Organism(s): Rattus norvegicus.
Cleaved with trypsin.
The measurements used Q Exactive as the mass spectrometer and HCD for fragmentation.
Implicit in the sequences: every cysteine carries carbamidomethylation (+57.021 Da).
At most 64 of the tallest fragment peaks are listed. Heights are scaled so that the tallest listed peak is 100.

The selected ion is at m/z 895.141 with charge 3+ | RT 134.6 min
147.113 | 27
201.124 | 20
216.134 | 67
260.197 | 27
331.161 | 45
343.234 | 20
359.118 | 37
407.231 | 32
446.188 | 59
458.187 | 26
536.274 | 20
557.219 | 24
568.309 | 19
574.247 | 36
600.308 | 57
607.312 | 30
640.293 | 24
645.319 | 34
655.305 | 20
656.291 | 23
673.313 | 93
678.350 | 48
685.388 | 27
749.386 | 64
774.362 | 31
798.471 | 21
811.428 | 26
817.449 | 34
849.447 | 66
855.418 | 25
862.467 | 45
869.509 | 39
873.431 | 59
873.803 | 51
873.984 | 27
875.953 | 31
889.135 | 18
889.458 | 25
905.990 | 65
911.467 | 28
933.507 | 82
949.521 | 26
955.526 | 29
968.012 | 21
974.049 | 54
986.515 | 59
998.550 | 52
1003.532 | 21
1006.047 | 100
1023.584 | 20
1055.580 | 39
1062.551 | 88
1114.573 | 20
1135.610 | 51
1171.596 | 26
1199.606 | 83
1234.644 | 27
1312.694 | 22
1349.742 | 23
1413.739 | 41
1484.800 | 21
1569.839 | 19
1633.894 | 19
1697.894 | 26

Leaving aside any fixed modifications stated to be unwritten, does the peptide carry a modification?
Yes. Modification list: oxidation on M24.

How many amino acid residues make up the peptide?
Residue count: 26.

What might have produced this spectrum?
SKDDQVTVIGAGVTLHEALAAAEM(ox)LK
Probability: 0.99

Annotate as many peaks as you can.
147.113: y1; 260.197: y2; 407.231: y3; 536.274: y4; 607.312: y5; 678.350: y6; 749.386: y7; 862.467: y8; 933.507: y9; 1062.551: y10; 1199.606: y11; 600.308: y11++; 1312.694: y12; 1413.739: y13; 1569.839: y15; 1697.894: y17; 849.447: y17++; 905.990: y18++; 955.526: y19++; 1006.047: y20++; 1055.580: y21++; 1234.644: y24++; 216.134: b2; 331.161: b3; 446.188: b4; 574.247: b5; 673.313: b6; 774.362: b7; 873.431: b8; 986.515: b9; 1114.573: b11; 1171.596: b12; 1484.800: b15; 811.428: b16++; 875.953: b17++; 911.467: b18++; 968.012: b19++; 1003.532: b20++; 343.234: y3-CH4SO; 685.388: y7-CH4SO; 798.471: y8-CH4SO; 869.509: y9-CH4SO; 998.550: y10-CH4SO; 1135.610: y11-CH4SO; 568.309: y11-CH4SO++; 1349.742: y13-CH4SO; 1633.894: y17-CH4SO; 817.449: y17-CH4SO++; 974.049: y20-CH4SO++; 1023.584: y21-CH4SO++; 557.219: b5-NH3; 655.305: b6-H2O; 656.291: b6-NH3; 855.418: b8-H2O; 645.319: a6; 873.803: precursor-CH4SO+++; 889.135: precursor-H2O+++; 889.458: precursor-NH3+++; 201.124: VT internal; 359.118: DDQ internal; 458.187: DDQV internal

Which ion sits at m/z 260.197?
That peak, m/z 260.197, is y2: the last 2 residues (LK), charge 1+.

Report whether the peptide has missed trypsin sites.
Missed after K2; count 1.

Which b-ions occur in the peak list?
b2, b3, b4, b5, b6, b7, b8, b9, b11, b12, b15, b16, b17, b18, b19 and b20.

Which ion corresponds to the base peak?
Peak m/z 1006.047 -> y20++: the last 20 residues (TVIGAGVTLHEALAAAEMLK), charge 2+.